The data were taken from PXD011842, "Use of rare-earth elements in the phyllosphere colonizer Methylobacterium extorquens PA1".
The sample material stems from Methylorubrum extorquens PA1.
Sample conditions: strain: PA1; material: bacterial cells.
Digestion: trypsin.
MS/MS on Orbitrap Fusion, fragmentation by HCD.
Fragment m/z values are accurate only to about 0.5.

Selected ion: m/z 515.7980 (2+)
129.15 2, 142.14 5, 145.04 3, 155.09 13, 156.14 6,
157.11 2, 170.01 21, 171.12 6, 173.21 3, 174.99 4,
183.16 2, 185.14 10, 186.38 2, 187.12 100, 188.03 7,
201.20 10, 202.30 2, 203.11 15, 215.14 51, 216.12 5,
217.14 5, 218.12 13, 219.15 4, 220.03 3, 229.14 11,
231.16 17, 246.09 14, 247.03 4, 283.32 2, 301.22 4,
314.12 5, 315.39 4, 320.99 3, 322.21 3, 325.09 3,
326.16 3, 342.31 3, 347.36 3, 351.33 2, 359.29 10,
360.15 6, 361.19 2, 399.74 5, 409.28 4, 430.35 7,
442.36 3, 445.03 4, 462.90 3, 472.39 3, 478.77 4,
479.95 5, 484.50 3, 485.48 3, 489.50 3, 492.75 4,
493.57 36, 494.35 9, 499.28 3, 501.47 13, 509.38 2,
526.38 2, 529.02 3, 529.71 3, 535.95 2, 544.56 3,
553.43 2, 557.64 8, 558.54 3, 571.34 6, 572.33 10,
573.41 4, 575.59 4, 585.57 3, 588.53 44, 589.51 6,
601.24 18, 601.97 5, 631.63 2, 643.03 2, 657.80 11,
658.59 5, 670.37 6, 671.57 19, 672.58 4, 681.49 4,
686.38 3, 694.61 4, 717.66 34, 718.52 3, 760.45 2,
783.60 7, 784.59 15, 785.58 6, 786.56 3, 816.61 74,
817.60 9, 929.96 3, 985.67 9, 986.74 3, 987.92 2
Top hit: TIVESAAIAR
P(correct): 0.99
Other contenders: -
Modifications: none
Elemental formula: C44H79N13O15
Error: -0.4 ppm
Matched intensity: 46%
Cleavages seen: 7 of 9
Residues whose order the peaks leave open: T1-I2, A9-R10
Labelled peaks: 187.12 -> a2; 215.14 -> b2; 229.14 -> y2-NH3; 246.09 -> y2; 342.31 -> y3-NH3; 359.29 -> y3; 430.35 -> y4; 501.47 -> y5; 588.53 -> y6; 589.51 -> y6+i; 601.24 -> b6; 717.66 -> y7; 718.52 -> y7+i; 816.61 -> y8; 817.60 -> y8+i